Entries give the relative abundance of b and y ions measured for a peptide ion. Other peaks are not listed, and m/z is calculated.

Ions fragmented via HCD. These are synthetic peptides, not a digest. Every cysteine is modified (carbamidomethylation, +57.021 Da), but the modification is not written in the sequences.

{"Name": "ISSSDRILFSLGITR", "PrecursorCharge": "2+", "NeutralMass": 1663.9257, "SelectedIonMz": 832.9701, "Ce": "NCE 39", "data": [[175.1190,1000,"y1"],[201.1234,250,"b2"],[276.1666,150,"y2"],[389.2507,40,"y3"],[446.2722,150,"y4"],[490.2144,30,"b5"],[559.3562,110,"y5"],[588.3666,580,"y10²⁺"],[645.8801,30,"y11²⁺"],[646.3155,140,"b6"],[646.3882,250,"y6"],[732.9121,30,"y13²⁺"],[759.3995,80,"b7"],[776.4281,90,"y14²⁺"],[793.4567,550,"y7"],[872.4836,90,"b8"],[906.5407,610,"y8"],[1019.6248,450,"y9"],[1106.5841,150,"b10"],[1219.6681,60,"b11"],[1276.6896,320,"b12"],[1490.8213,40,"b14"]]}

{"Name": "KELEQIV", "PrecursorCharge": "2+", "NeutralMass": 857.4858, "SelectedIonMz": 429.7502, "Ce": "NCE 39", "data": [[118.0863,1000,"y1"],[231.1703,190,"y2"],[250.6394,40,"b4²⁺"],[258.1448,270,"b2"],[371.2289,440,"b3"],[500.2715,390,"b4"],[628.3301,340,"b5"],[741.4141,40,"b6"]]}

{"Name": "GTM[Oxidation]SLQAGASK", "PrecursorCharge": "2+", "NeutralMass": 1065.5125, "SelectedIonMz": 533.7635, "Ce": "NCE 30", "data": [[147.1128,110,"y1"],[159.0764,170,"b2"],[234.1448,230,"y2"],[305.1819,70,"y3"],[306.1118,100,"b3"],[362.2034,260,"y4"],[393.1439,60,"b4"],[433.2405,440,"y5"],[454.7289,310,"y9²⁺"],[505.2528,80,"y10²⁺"],[506.2279,30,"b5"],[561.2991,520,"y6"],[674.3832,380,"y7"],[761.4152,1000,"y8"],[908.4506,250,"y9"]]}

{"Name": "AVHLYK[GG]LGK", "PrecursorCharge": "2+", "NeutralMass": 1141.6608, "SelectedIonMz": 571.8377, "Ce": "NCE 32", "data": [[147.1128,50,"y1"],[171.1128,30,"b2"],[204.1343,140,"y2"],[308.1717,440,"b3"],[317.2183,110,"y3"],[421.2558,130,"b4"],[486.7849,1000,"y7²⁺"],[536.3191,70,"y8²⁺"],[559.3562,120,"y4"],[584.3191,50,"b5"],[722.4196,380,"y5"],[826.4570,70,"b6"],[835.5036,350,"y6"],[939.5411,30,"b7"],[972.5625,130,"y7"],[996.5625,20,"b8"]]}

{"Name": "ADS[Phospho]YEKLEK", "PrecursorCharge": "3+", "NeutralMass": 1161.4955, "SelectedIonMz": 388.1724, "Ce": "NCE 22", "data": [[147.1128,230,"y1"],[187.0713,230,"b2"],[195.1234,20,"y3²⁺"],[259.1708,80,"y4²⁺"],[276.1554,70,"y2"],[323.6921,50,"y5²⁺"],[354.0697,30,"b3"],[389.2395,180,"y3"],[405.2238,170,"y6²⁺"],[488.7230,670,"y7²⁺"],[508.7023,20,"b8²⁺"],[517.3344,110,"y4"],[546.2365,1000,"y8²⁺"],[646.1756,20,"b5"],[646.3770,100,"y5"],[809.4404,40,"y6"]]}

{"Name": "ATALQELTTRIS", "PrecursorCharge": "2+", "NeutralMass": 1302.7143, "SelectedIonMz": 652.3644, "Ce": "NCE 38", "data": [[173.0921,367,"b2"],[219.1339,41,"y2"],[244.1292,286,"b3"],[357.2133,143,"b4"],[375.2350,163,"y3"],[476.2827,306,"y4"],[485.2718,41,"b5"],[577.3304,673,"y5"],[614.3144,20,"b6"],[690.4145,755,"y6"],[819.4570,959,"y7"],[929.4938,122,"b9"],[947.5156,1000,"y8"],[1060.5997,265,"y9"],[1085.5950,20,"b10"],[1131.6368,204,"y10"]]}

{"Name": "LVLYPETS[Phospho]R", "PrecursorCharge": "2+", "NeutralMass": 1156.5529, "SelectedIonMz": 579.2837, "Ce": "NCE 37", "data": [[175.1190,220,"y1"],[213.1598,1000,"b2"],[326.2438,160,"b3"],[335.1338,40,"y5²⁺"],[669.2604,210,"y5"],[832.3237,60,"y6"],[945.4077,50,"y7"]]}

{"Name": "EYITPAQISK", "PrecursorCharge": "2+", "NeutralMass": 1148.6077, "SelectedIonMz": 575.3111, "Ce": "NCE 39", "data": [[147.1128,100,"y1"],[234.1448,250,"y2"],[293.1132,400,"b2"],[322.1923,220,"y6²⁺"],[347.2289,220,"y3"],[372.7162,20,"y7²⁺"],[406.1973,30,"b3"],[475.2875,180,"y4"],[546.3246,230,"y5"],[643.3774,1000,"y6"],[744.4250,400,"y7"],[857.5091,110,"y8"]]}